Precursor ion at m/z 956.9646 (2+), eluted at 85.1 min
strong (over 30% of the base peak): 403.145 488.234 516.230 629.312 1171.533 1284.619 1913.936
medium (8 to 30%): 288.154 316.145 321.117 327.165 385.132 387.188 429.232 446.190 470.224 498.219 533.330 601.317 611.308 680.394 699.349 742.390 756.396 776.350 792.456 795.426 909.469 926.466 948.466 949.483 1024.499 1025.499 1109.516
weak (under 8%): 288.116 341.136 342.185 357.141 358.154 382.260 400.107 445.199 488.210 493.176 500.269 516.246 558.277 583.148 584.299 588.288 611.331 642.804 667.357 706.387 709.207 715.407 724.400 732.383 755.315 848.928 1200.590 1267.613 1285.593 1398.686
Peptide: EASDIILM[Oxidation]DDNFSSIVK
Reliability: very strong, 99%
Not ruled out: none
PTMs: oxidation on M8; Elemental formula: C82H133N19O31S; Theoretical neutral mass: 1911.9136 Da; Error: +0.6 ppm; Bond coverage: 9 of 16; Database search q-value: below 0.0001; Organism: Schizosaccharomyces pombe
Annotated peaks:
533.330 y5
680.394 y6
909.469 y8
1024.499 y9
1171.533 y10
1284.619 y11
642.804 y11++
699.349 y12++
288.116 b3
403.145 b4
516.230 b5
629.312 b6
742.390 b7
667.357 y12-CH4SO++
385.132 b4-H2O
498.219 b5-H2O
611.308 b6-H2O
724.400 b7-H2O
488.234 a5
601.317 a6
948.466 p-NH3++
288.154 internal-SSI
387.188 internal-ASDI
429.232 internal-SDII

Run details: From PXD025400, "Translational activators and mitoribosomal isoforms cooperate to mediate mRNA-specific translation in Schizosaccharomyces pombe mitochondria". Sample origin: Schizosaccharomyces pombe 927. Conditions of this sample: material: mitochondria; extract: anti-cMyc immunoprecipitate. Proteolysis was carried out with trypsin. Tandem mass spectra were obtained on timsTOF Pro.